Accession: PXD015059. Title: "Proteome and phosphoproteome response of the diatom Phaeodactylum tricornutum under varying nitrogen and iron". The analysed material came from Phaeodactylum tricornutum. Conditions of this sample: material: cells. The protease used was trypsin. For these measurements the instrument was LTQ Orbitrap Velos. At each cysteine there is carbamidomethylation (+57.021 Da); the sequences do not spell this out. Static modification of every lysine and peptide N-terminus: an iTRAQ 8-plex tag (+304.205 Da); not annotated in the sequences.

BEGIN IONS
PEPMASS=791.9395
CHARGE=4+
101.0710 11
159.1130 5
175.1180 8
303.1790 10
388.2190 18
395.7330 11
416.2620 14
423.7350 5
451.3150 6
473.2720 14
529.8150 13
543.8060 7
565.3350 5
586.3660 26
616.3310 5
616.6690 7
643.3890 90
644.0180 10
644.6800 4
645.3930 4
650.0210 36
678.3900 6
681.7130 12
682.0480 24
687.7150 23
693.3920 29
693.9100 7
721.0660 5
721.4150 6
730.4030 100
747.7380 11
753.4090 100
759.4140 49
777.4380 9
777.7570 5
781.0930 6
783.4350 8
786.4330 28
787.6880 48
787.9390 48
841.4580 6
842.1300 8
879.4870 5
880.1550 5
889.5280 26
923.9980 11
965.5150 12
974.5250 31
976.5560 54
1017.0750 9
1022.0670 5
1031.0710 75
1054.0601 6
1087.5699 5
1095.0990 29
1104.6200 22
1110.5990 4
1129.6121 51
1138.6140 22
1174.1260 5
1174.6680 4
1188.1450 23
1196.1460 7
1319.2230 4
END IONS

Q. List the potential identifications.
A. RAQDAVLATRPFSETLQSVFGGLIQR (prob. 99%)

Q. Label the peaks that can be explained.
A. 730.40 b17^3+ | 643.39 y6 | 1031.07 b16^2+ | 976.56 y9 | 1129.61 b18-H2O^2+ | 759.41 b18^3+ | 787.69 prec-NH3^4+ | 787.94 prec-NH3^4+ isotope | 650.02 b15^3+ | 974.53 b15^2+ | 1095.10 b17^2+ | 586.37 y5 | 889.53 y8 | 1188.15 b19^2+ | 687.72 b16^3+ | 1104.62 y10 | 1138.61 b18^2+ | 388.22 b4^2+ | 416.26 y3 | 473.27 b6^2+ | 529.82 b7^2+ | 965.52 b15-H2O^2+ | 101.07 Q immonium | 395.73 y7^2+ | 924.00 b14^2+ | 303.18 y2 | 175.12 y1 | 543.81 y10-H2O^2+ | 693.91 b10^2+ | 616.67 b14^3+ isotope | 1054.06 y19^2+ | 841.46 y15^2+ | 423.74 b5^2+ | 879.49 b22^3+ | 616.33 b14^3+ | 1087.57 y10-NH3 | 1022.07 b16-H2O^2+ | 565.34 b8^2+ | 1110.60 y20^2+

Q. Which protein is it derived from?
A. ATP synthase gamma chain, chloroplastic (ATPC, Q41075), residues 89 to 114.

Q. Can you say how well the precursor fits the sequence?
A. The theoretical value, m/z 791.9425, yields a relative error of -3.8 ppm.